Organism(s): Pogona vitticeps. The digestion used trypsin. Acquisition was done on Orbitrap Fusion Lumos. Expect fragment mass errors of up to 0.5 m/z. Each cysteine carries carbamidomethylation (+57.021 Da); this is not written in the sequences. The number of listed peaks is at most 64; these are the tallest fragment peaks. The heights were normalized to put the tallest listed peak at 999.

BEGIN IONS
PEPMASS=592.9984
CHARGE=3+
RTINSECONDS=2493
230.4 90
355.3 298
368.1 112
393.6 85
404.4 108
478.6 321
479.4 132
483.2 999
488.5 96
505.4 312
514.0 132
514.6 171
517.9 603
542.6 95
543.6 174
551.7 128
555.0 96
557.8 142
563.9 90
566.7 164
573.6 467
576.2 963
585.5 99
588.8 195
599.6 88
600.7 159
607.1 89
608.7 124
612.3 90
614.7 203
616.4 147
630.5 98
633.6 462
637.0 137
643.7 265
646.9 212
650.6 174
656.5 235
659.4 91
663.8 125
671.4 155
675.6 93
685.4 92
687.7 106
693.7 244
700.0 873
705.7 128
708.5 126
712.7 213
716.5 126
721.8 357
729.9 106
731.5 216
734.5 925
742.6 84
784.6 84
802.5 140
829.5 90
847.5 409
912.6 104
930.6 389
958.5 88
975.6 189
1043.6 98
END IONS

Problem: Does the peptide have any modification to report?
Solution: No, nothing to report.

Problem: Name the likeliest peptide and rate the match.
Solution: TKTIVSTAQITQTTQR
Match probability: 99%

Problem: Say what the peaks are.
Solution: y6 (734.5), y5 (633.6), y7 (847.5), b9 (930.6), y4 (505.4), b7 (731.5), y8 (975.6), b5 (543.6), y5-NH3 (616.4), b8 (802.5), b12²⁺ (637.0), y6-H2O (716.5), y3 (404.4), b13²⁺ (687.7), b6 (630.5), b10 (1043.6), y8²⁺ (488.5), b2 (230.4)

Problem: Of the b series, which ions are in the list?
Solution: b2, b5, b6, b7, b8, b9, b10, b12 and b13.

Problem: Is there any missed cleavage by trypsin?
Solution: Yes; the enzyme missed 1, after K2.